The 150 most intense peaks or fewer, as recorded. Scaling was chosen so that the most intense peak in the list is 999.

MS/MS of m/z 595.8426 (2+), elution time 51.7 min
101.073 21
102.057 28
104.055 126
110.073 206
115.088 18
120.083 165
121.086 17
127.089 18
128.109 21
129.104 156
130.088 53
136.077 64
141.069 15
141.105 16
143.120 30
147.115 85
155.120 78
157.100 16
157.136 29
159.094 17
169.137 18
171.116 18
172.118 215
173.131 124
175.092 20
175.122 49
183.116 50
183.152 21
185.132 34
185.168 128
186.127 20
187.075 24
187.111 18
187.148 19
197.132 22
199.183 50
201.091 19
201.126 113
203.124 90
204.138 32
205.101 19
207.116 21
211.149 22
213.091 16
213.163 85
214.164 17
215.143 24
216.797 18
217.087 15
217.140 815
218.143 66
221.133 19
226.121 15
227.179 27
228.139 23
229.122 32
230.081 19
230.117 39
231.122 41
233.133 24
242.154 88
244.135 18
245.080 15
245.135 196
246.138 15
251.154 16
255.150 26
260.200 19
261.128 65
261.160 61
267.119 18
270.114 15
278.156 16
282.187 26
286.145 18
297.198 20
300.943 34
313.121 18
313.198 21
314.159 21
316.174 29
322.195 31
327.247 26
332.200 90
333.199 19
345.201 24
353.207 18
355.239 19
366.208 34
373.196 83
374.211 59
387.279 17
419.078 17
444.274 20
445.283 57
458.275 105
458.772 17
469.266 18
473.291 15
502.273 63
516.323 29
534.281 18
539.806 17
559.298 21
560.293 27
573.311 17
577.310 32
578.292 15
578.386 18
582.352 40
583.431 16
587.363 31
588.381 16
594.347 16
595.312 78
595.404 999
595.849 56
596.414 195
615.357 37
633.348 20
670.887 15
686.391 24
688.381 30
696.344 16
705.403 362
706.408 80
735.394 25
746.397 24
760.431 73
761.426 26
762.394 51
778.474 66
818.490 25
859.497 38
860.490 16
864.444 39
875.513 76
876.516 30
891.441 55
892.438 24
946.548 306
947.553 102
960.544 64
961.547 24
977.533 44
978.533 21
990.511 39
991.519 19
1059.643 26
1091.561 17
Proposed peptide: MIAGLPYIANK (confident)
PTMs: none; Formula: C55H91N13O14S; Theoretical neutral mass: 1189.6529 Da; Mass error: +14.9 ppm; Backbone bonds with an ion: 9 of 10; Measured neutral mass: 1189.671 Da; Order not shown by the fragments: P6-Y7
Fragment assignments:
m/z 217.140: a2+
m/z 705.403: y6+
m/z 946.548: y9+
m/z 245.135: b2+
m/z 129.104: y1-H2O+
m/z 104.055: immonium M
m/z 947.553: y9+ isotope
m/z 332.200: y3+
m/z 242.154: int IAG
m/z 147.115: y1+
m/z 373.196: b4+
m/z 706.408: y6+ isotope
m/z 875.513: y8+
m/z 218.143: a2+ isotope
m/z 136.077: immonium Y
m/z 261.160: y2+
m/z 374.211: int LPY
m/z 445.283: y4+
m/z 130.088: y1-NH3+
m/z 688.381: y6-NH3+
m/z 876.516: y8+ isotope
m/z 316.174: b3+
m/z 1059.643: y10+
m/z 818.490: y7+
m/z 345.201: a4+
m/z 746.397: b7+
m/z 559.298: int PYIAN
m/z 355.239: int IAGL
m/z 244.135: y2-NH3+
m/z 353.207: y6++
m/z 246.138: b2+ isotope

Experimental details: Digested with trypsin. Fragment spectra were generated by HCD and measured on Q Exactive HF-X.